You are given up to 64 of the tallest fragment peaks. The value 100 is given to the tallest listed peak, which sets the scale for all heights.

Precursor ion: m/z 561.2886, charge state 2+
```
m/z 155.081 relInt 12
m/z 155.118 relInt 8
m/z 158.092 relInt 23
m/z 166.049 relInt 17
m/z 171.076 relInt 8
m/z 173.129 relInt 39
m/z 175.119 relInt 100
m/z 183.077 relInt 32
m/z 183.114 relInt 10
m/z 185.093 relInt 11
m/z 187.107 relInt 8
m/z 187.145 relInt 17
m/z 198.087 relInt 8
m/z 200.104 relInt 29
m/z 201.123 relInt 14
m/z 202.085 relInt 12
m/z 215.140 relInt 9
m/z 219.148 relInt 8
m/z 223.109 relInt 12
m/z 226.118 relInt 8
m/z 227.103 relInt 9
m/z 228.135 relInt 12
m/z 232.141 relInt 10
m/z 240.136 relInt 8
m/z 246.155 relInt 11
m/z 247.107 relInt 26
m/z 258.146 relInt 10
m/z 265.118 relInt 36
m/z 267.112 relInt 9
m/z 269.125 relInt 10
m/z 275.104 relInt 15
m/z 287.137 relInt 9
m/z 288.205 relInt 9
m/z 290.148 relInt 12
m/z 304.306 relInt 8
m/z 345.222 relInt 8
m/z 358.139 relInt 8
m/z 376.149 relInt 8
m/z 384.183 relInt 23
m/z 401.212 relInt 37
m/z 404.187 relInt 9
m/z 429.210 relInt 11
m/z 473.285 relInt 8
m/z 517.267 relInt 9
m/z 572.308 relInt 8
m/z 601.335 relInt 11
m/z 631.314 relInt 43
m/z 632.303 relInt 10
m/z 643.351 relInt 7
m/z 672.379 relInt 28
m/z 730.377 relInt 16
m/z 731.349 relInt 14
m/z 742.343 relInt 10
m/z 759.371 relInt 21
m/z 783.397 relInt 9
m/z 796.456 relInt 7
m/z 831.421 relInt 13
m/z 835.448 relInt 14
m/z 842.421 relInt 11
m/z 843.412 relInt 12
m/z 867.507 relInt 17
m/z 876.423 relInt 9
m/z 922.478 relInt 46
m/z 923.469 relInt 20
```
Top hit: AQSYAQQLGR
Confidence in the match: 99%
PTMs: none | Elemental formula: C47H76N16O16 | Mass error: +0.1 ppm | Bond coverage: 8 of 9 | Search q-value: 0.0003 | Neutral mass: 1120.563 Da
Annotated peaks: 175.119 y1, 922.478 y8, 183.077 b2-NH3, 200.104 b2, 672.379 y6, 158.092 y1-NH3, 835.448 y7, 601.335 y5, 269.125 b3-H2O, 232.141 y2, 287.137 b3, 473.285 y4, 345.222 y3

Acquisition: The sample comes from Homo sapiens. Protease used: trypsin. These spectra were measured on Q Exactive.